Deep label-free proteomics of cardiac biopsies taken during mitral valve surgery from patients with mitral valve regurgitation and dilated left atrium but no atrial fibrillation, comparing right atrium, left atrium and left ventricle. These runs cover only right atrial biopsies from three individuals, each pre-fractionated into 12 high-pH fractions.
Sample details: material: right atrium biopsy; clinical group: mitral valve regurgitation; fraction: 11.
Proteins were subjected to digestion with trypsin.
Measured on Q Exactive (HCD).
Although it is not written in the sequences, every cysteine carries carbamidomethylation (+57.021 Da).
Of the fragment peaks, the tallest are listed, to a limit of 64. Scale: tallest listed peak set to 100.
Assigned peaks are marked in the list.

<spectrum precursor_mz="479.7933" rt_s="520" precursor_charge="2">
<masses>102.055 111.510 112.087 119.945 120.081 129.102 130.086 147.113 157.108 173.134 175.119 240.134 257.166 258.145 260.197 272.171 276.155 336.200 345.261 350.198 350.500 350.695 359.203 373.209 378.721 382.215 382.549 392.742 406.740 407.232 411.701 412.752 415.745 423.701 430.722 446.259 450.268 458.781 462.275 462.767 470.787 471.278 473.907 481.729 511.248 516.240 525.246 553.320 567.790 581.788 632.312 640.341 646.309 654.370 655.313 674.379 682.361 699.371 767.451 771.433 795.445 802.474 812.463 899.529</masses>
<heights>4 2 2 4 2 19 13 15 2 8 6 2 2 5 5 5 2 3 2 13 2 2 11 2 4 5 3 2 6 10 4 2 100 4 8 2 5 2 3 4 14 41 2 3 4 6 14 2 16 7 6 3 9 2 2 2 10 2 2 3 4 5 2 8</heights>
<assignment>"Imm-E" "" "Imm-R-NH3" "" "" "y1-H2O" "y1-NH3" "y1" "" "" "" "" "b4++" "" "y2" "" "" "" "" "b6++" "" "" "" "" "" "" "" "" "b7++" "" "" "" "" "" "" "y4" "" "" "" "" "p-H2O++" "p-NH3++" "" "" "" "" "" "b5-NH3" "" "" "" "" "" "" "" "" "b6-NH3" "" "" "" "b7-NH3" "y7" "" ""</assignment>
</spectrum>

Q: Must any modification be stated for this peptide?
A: No, nothing to report.

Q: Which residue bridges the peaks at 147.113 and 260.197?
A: Taking the difference yields 113.084, in agreement with leucine or isoleucine (L/I), residue mass 113.084.

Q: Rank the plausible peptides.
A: RSLRGELK (95%)